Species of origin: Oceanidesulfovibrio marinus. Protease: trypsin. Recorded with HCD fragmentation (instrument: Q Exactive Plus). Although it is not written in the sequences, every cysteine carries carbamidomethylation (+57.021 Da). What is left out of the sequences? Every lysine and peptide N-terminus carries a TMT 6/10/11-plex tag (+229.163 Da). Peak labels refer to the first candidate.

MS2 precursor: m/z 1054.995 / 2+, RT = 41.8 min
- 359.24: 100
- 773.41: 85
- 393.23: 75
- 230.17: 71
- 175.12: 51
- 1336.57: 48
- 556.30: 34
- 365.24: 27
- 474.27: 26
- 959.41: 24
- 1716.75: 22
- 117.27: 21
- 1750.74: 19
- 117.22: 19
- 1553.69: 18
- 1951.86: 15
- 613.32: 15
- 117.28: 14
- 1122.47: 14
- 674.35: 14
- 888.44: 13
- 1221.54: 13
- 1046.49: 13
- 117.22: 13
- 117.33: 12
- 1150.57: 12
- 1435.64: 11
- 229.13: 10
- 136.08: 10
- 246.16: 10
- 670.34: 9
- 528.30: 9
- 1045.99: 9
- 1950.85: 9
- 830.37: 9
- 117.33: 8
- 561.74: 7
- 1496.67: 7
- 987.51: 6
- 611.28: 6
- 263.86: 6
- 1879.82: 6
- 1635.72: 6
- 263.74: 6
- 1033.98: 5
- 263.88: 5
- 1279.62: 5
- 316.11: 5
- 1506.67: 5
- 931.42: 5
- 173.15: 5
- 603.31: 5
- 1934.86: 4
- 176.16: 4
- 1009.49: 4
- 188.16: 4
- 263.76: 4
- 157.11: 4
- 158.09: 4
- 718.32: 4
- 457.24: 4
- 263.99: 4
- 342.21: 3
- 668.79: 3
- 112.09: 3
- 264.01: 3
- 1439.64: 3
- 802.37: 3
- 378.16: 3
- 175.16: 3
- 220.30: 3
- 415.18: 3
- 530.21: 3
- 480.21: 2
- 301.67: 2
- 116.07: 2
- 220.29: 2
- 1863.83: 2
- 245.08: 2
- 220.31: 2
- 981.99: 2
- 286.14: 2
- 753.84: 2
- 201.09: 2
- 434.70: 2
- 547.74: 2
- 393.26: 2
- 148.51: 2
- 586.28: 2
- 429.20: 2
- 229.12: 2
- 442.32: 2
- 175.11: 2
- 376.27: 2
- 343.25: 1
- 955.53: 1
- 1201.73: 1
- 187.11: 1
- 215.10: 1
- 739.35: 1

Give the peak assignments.
- imm R-NH3, 112.09
- imm Y, 136.08
- y_1-H2O+, 157.11
- y_1-NH3+, 158.09
- y_1+, 175.12
- internal VD-CO, 187.11
- internal AE, 201.09
- internal VD, 215.10
- internal DI, 229.12
- y_2-NH3+, 229.13
- tag ion, 230.17
- internal ED, 245.08
- y_2+, 246.16
- internal DVA, 286.14
- internal AED, 316.11
- y_3-NH3+, 342.21
- y_3+, 359.24
- a_1+, 365.24
- internal YVD, 378.16
- b_1+, 393.23
- internal DVAE, 415.18
- internal AEDI, 429.20
- y_4-NH3+, 457.24
- y_4+, 474.27
- a_2+, 528.30
- b_2+, 556.30
- y_5-NH3+, 586.28
- y_5+, 603.31
- b_3+, 613.32
- b_4+, 670.34
- y_6+, 674.35
- y_7+, 773.41
- a_5+, 802.37
- b_5+, 830.37
- y_8+, 888.44
- a_6+, 931.42
- b_6+, 959.41
- y_9+, 987.51
- precursor-H2O++, 1045.99
- precursor-H2O++ M+1, 1046.49
- b_7+, 1122.47
- y_10+, 1150.57
- b_8+, 1221.54
- y_11+, 1279.62
- b_9+, 1336.57
- b_10+, 1435.64
- y_12+, 1439.64
- y_13+, 1496.67
- b_11+, 1506.67
- y_14+, 1553.69
- b_12+, 1635.72
- y_15+, 1716.75
- b_13+, 1750.74
- b_14+, 1863.83
- b_15+, 1934.86

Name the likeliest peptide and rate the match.
YYGGCEYVDVAEDIAR (almost certain, 99%)

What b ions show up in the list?
b1, b2, b3, b4, b5, b6, b7, b8, b9, b10, b11, b12, b13, b14 and b15.

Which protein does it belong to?
Serine hydroxymethyltransferase (glyA, A0ABX6NE86), residues 60 to 75.